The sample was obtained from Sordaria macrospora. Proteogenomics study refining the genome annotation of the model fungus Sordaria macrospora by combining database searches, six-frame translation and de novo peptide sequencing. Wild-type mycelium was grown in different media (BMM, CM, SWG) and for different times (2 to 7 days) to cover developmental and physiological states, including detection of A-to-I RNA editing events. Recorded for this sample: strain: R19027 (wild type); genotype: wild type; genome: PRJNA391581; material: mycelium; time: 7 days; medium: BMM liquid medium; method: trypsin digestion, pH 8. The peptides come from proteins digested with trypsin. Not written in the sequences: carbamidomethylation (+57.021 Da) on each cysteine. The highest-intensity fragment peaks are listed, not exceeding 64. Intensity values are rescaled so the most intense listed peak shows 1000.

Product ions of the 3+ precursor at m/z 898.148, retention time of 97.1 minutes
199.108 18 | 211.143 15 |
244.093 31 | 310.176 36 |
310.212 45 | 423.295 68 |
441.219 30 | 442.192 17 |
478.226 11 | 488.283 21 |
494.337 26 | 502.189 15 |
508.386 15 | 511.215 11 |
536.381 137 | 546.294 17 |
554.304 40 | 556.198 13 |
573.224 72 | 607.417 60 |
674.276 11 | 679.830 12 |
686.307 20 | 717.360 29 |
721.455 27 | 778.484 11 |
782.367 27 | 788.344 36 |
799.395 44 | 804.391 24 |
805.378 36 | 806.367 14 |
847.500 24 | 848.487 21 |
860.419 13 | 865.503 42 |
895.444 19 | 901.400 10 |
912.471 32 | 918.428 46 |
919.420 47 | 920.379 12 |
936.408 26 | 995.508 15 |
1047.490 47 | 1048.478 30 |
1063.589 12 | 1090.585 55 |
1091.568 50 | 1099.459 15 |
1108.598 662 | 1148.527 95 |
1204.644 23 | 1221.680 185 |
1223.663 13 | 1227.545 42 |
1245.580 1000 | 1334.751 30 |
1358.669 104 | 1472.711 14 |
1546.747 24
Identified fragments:
y2 +YK 310.176
y3 +M 441.219
y4 +L 554.304
y5 +Y 717.360
y6 +S 804.391
y7 +N 918.428
y8 +E 1047.490
y9 +T 1148.527
y10 +P 1245.580
y11 +L 1358.669
y11 2+ 679.830
b2 +IP 211.143
b3 +V 310.212
b4 +L 423.295
b5 +I 536.381
b6 +A 607.417
b7 +N 721.455
b8 +G 778.484
b9 +S 865.503
b11 +QD 1108.598
b12 +L 1221.680
b13 +L 1334.751
y7-NH3 901.400
b9-H2O 847.500
b9-NH3 848.487
b11-H2O 1090.585
b11-NH3 1091.568
b12-NH3 1204.644
a5 508.386
int. PT 199.108
int. QD 244.093
int. PTEN 442.192
int. NSYL 478.226
Interpretation: IPVLIANGSQDLLLPTENSYLMYK (confidence 98%)
Modifications: none | Cleavages seen: 20 of 23 | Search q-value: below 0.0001 | Protein's organism: Sordaria macrospora | Residues whose order the peaks leave open: I1-P2, Q10-D11, Y23-K24